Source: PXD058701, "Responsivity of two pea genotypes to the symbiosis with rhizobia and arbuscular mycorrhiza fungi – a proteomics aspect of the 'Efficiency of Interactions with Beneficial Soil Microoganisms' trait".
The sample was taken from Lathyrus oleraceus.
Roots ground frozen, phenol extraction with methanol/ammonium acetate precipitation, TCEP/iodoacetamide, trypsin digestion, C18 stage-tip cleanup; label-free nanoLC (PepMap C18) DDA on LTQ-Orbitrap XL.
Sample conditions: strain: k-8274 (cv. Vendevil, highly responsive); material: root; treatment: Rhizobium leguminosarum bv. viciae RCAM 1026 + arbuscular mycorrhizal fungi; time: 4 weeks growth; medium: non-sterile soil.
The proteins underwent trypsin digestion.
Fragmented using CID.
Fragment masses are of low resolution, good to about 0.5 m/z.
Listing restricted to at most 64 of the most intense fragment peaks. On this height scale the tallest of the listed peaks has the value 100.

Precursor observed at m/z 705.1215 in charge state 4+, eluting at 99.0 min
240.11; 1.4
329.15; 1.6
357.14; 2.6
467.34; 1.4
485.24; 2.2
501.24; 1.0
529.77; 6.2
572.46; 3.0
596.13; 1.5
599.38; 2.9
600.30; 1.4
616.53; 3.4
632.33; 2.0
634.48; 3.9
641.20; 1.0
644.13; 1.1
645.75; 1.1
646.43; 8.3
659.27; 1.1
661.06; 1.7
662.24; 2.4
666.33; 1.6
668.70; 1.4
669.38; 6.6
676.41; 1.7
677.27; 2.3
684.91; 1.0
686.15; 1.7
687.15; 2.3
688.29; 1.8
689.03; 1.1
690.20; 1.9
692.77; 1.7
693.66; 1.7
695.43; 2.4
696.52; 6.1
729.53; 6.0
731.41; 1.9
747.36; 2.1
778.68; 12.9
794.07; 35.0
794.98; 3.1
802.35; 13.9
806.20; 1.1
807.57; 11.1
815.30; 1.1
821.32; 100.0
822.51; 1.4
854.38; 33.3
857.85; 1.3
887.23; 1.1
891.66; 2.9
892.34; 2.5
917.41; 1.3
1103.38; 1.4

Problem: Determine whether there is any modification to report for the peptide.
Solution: Modifications to report: none.

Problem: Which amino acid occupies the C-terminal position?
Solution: Residue: lysine (K).

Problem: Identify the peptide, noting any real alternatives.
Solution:
1. GSLVGAFVWDAKPSAPAYTPEREIQK, 99%

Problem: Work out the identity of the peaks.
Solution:
357.14: b4
485.24: b6
529.77: y14³⁺
572.46: y15³⁺
616.53: b12²⁺
634.48: y17³⁺
696.52: y18³⁺
729.53: y19³⁺
778.68: y20³⁺
794.07: y14²⁺
802.35: y6
821.32: y22³⁺
854.38: y23³⁺

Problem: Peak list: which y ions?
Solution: y6, y14, y15, y17, y18, y19, y20, y22 and y23.

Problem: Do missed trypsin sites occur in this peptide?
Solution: 1 missed: after R22.

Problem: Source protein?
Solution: GH18 domain-containing protein (KIW84_014095, A0A9D5BMA1, Pisum sativum), residues 257 to 282; the same sequence is also encoded elsewhere (other genes: 1).